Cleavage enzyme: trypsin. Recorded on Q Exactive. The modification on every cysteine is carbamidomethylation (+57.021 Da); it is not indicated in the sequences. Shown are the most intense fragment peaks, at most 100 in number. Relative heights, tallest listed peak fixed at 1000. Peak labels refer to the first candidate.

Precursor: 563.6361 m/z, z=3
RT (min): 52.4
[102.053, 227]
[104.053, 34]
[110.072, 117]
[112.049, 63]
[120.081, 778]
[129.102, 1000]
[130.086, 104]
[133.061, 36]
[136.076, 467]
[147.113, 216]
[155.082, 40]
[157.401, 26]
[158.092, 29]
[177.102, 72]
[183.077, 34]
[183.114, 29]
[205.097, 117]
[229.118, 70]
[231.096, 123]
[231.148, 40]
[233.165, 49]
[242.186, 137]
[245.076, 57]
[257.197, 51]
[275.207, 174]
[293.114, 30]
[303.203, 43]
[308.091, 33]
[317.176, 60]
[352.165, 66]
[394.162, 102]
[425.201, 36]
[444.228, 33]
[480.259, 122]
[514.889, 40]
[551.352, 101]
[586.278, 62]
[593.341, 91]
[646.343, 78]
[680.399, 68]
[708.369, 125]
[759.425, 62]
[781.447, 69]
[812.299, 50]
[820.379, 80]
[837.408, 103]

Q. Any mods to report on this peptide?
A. The answer is no.

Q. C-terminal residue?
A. K (lysine).

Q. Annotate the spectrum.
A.
129.102 → y1-H2O
120.081 → immonium F
136.076 → immonium Y
147.113 → y1
275.207 → y2
242.186 → internal LK
708.369 → b6
231.096 → internal TE
480.259 → b4
205.097 → internal FG
130.086 → y1-NH3
837.408 → b7
394.162 → internal TEY
551.352 → y4
593.341 → b5
820.379 → b7-NH3
177.102 → internal FG-CO
229.118 → internal ID
781.447 → y6
680.399 → y5
352.165 → internal FGF
245.076 → internal DE
257.197 → y2-H2O
293.114 → internal EY
158.092 → b3-H2O++

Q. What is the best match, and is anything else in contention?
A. KFGFIDEATEYLKK (99%)

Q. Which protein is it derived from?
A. Iron-containing alcohol dehydrogenase (TPE_0336, S5ZJU8, Treponema pedis), residues 41 to 54.